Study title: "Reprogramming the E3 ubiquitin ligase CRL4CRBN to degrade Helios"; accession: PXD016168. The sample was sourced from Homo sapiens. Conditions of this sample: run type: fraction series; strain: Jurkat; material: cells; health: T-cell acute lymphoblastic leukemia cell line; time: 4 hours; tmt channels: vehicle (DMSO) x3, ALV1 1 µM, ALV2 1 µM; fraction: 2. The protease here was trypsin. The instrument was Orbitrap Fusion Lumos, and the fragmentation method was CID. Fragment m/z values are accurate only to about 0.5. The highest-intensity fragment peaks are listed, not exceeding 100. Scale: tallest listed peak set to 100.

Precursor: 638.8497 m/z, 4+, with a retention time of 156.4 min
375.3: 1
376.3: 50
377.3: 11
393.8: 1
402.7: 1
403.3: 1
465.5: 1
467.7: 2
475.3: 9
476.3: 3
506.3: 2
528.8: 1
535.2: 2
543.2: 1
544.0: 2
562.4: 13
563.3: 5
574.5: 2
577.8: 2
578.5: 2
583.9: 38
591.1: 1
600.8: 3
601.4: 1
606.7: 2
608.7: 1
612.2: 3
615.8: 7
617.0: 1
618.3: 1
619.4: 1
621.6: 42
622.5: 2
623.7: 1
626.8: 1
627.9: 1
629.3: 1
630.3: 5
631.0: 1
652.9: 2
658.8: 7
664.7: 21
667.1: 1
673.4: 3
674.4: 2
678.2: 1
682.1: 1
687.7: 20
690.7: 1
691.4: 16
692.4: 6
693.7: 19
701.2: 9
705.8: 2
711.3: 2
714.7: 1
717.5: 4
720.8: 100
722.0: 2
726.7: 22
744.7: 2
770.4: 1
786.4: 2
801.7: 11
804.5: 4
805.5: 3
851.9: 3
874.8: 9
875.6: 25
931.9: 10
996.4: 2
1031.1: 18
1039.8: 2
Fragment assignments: 376.3: y1 +K[+229.1629], 475.3: y2 +V, 562.4: y3 +S, 691.4: y4 +E, 804.5: y5 +I, 600.8: b11²⁺, 701.2: b13²⁺ +SL, 801.7: b15²⁺ +SN, 874.8: b16²⁺ +F, 931.9: b17²⁺ +I, 673.4: y4-H2O, 377.3: y1 M+1, 563.3: y3 M+1, 674.4: y4-H2O M+1, 692.4: y4 M+1
Top candidate: [+229.1629]-GRPGSGTSGVDSLSNFIESVK[+229.1629] (confidence 99%)
PTMs: a TMT 6/10/11-plex tag on the N-terminus and a TMT 6/10/11-plex tag on K21 | Formula: C104[13C]8H184N28[15N]2O37 | Explained intensity: 29% | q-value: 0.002 | Source protein: RNA-binding protein 12B (RBM12B, Q8IXT5) | Species: Homo sapiens | Measured neutral mass: 2551.370 Da